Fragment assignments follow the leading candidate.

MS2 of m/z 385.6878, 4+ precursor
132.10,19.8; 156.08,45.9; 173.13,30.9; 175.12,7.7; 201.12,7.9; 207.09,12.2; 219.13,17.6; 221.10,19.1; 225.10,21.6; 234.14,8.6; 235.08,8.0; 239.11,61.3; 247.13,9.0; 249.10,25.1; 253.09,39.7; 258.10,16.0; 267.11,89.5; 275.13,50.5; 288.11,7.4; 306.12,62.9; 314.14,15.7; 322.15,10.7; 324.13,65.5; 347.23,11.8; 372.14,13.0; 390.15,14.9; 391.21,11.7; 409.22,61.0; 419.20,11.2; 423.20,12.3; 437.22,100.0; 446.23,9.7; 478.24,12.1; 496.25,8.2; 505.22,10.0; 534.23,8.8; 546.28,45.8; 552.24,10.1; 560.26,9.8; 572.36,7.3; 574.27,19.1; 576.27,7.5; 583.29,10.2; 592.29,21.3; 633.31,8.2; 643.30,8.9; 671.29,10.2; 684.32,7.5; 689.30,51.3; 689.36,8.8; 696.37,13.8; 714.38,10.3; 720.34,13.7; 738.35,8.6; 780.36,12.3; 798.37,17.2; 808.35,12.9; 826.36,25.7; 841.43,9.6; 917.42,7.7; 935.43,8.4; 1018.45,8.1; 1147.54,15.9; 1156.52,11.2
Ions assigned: 132.10 -> y1 +L, 219.13 -> y2 +S, 347.23 -> y3 +K, 714.38 -> y6 +HTE, 267.11 -> b2 +HE, 324.13 -> b3 +G, 437.22 -> b4 +L, 574.27 -> b5 +H, 689.30 -> b6 +N[+0.9840], 826.36 -> b7 +H, 201.12 -> y2-H2O, 696.37 -> y6-H2O, 249.10 -> b2-H2O, 306.12 -> b3-H2O, 419.20 -> b4-H2O, 671.29 -> b6-H2O, 808.35 -> b7-H2O, 239.11 -> a2, 409.22 -> a4, 546.28 -> a5, 798.37 -> a7, 225.10 -> int HN[+0.9840]-CO, 247.13 -> int HH-CO, 253.09 -> int HN[+0.9840], 275.13 -> int HH, 390.15 -> int HN[+0.9840]H, 423.20 -> int GLHN[+0.9840], 446.23 -> int TEKS, 496.25 -> int HTEK, 505.22 -> int HHTE
First choice: HEGLHN[+0.9840]HHTEKSL 99%
Elemental formula: C65H98N22O22; Calculated monoisotopic mass: 1538.7226 Da; Precursor mass error: -0.3 ppm; Matched intensity: 68%; Bond coverage: 9 of 12; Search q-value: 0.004; Observed mass: 1538.722 Da

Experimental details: The sample was sourced from Caenorhabditis elegans. The proteins underwent chymotrypsin digestion.